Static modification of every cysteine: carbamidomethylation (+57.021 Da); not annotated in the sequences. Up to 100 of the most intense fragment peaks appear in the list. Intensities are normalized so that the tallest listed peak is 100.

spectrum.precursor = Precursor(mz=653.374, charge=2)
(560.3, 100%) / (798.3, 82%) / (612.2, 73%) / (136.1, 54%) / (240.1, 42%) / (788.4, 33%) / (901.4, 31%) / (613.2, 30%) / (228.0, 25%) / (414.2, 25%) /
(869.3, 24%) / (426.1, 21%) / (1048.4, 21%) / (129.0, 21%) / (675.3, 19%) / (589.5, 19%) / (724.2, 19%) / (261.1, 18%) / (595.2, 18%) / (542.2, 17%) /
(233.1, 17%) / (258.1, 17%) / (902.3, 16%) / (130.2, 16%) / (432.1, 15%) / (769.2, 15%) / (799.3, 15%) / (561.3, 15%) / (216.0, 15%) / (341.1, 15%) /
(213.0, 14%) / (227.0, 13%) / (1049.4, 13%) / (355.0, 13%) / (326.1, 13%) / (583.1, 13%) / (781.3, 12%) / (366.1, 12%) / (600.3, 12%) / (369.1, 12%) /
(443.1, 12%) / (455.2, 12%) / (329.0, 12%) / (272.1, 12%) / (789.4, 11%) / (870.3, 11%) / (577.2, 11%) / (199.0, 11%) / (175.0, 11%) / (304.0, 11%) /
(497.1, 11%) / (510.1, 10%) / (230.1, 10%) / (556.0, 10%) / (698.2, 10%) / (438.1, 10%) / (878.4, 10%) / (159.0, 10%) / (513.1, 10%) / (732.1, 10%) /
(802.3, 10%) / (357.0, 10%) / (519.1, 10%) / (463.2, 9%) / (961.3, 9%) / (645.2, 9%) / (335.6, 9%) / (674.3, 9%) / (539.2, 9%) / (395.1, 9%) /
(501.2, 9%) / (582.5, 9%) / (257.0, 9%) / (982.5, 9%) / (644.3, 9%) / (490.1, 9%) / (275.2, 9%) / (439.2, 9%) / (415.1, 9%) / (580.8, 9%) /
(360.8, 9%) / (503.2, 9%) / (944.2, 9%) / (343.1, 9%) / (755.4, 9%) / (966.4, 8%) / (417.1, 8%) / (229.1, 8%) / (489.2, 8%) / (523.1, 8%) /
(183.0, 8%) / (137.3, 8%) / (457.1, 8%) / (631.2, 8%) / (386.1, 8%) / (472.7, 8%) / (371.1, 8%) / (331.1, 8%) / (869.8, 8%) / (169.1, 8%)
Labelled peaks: 275.2 = y2+ +KK, 463.2 = y4+ +TS, 560.3 = y5+ +P, 675.3 = y6+ +D, 788.4 = y7+ +L, 901.4 = y8+ +L, 258.1 = b3+ +GSL, 129.0 = y1-H2O+, 542.2 = y5-H2O+, 240.1 = b3-H2O+, 230.1 = a3+, 644.3 = precursor-H2O++, 561.3 = y5+ isotope, 789.4 = y7+ isotope, 902.3 = y8+ isotope
Hits:
  GSLFLLDPTSKK 0.99
Modified residues: none
Elemental formula: C60H100N14O18
Theoretical neutral mass: 1304.7340 Da
Intensity explained: 23%
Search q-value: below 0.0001
Precursor neutral mass: 1304.733 Da
Stretches of unproven order: G1-L3, T9-S10

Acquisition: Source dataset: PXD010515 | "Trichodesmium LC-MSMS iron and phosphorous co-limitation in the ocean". Organism(s): Trichodesmium erythraeum IMS101. The sample: strain: IMS101. Peptides were produced with trypsin as the protease. Which instrument? Orbitrap Fusion. MS2 resolution: low (0.5 m/z tolerance).